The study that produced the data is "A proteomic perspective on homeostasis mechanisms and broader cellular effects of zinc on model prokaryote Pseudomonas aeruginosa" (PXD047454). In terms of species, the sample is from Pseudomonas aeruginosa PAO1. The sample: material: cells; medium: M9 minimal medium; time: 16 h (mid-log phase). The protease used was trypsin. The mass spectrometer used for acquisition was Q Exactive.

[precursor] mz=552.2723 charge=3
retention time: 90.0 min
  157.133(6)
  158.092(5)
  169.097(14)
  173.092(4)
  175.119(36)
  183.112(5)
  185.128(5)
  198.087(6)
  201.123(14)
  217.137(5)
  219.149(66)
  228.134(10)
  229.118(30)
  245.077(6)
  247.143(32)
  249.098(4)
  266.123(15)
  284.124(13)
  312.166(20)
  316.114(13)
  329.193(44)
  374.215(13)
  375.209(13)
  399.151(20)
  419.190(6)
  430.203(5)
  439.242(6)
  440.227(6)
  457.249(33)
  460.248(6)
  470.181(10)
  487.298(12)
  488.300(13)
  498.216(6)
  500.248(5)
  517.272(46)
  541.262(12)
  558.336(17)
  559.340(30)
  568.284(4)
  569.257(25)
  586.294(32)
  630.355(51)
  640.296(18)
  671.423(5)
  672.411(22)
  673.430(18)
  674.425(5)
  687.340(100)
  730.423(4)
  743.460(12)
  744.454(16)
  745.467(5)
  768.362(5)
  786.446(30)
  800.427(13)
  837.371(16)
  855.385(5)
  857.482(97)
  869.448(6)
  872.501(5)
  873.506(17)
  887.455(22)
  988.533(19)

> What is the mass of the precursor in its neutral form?
Mass (neutral) 1653.795 Da, computed as (m/z − 1.00728) × 3.

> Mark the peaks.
{"y6": 687.340, "y3": 329.193, "y1": 175.119, "y4": 457.249, "y5": 586.294, "b6": 569.257, "y8": 887.455, "y3-NH3": 312.166, "internal-PADD": 399.151, "b7": 640.296, "b9-H2O": 837.371, "b2": 169.097, "y7": 800.427, "internal-PAD": 284.124, "a6": 541.262, "y4-H2O": 439.242, "y8-H2O": 869.448, "y4-NH3": 440.227, "internal-PADDV": 498.216, "b9": 855.385, "y1-NH3": 158.092, "y5-H2O": 568.284}

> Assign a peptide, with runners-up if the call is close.
  APADDVAQSLTEQPGR, probability 99%
Another precursor seems to contribute: FVAGVLGPTSR, 2+, precursor 552.31. Ions: b2 247.143, y4 460.248, y5 517.272, y6 630.355, y8 786.446, y9 857.482